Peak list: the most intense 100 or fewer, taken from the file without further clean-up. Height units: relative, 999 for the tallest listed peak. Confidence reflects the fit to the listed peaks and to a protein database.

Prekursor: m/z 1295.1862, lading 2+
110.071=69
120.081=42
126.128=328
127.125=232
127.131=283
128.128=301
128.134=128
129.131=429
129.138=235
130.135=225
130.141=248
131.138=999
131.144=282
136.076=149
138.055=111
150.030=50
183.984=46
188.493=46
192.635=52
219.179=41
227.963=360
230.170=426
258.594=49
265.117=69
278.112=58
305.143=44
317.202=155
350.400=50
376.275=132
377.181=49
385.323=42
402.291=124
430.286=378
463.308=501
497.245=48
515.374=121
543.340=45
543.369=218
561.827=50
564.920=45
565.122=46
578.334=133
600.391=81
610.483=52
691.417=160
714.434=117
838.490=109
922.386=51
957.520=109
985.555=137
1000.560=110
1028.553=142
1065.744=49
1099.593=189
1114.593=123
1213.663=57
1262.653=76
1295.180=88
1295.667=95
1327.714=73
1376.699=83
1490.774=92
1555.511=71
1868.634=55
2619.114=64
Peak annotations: 376.275 [y1], 463.308 [y2], 578.334 [y3], 691.417 [y4], 838.490 [y5], 985.555 [y6], 1114.593 [y7], 1213.663 [y8], 1327.714 [y9], 1490.774 [y10], 317.202 [b1], 430.286 [b2], 543.369 [b3], 600.391 [b4], 714.434 [b5], 957.520 [b7], 1028.553 [b8], 1099.593 [b9], 1262.653 [b10], 1376.699 [b11], 402.291 [a2], 515.374 [a3], 1000.560 [a8], 1295.180 [p++], 278.112 [int YN], 377.181 [int YNV], 120.081 [imm. F], 136.076 [imm. Y], 230.170 [tag ion], 126.128 [tag reporter], 127.125 [tag reporter], 127.131 [tag reporter], 128.128 [tag reporter], 128.134 [tag reporter], 129.131 [tag reporter], 129.138 [tag reporter], 130.135 [tag reporter], 130.141 [tag reporter], 131.138 [tag reporter], 131.144 [tag reporter]
Ranking:
1. [TMT6plex]-SLIGNENAAYNVEFFLDSK[TMT6plex]	0.99
Molecular formula: C112[13C]8H183N25[15N]2O36; Calculated mass: 2588.3528 Da; Mass error: +1.9 ppm; Intensity explained: 82%; Bonds covered: 17 of 18; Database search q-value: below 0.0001; Precursor neutral mass: 2588.358 Da; Stretches of unproven order: E6-N7

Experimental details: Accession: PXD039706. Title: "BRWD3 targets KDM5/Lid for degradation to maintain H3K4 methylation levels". Sample origin: Drosophila melanogaster. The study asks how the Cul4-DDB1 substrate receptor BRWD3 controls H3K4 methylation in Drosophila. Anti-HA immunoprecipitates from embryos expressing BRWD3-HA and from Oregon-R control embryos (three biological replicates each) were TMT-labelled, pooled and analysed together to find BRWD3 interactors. The sample: material: embryos; time: 18-24 h after egg laying; extract: anti-HA immunoprecipitation; mixed conditions: BRWD3-HA IP and Oregon-R control IP, 3 replicates each. Enzyme used for proteolysis: trypsin. Mass spectrometer Orbitrap Fusion, fragmentation HCD.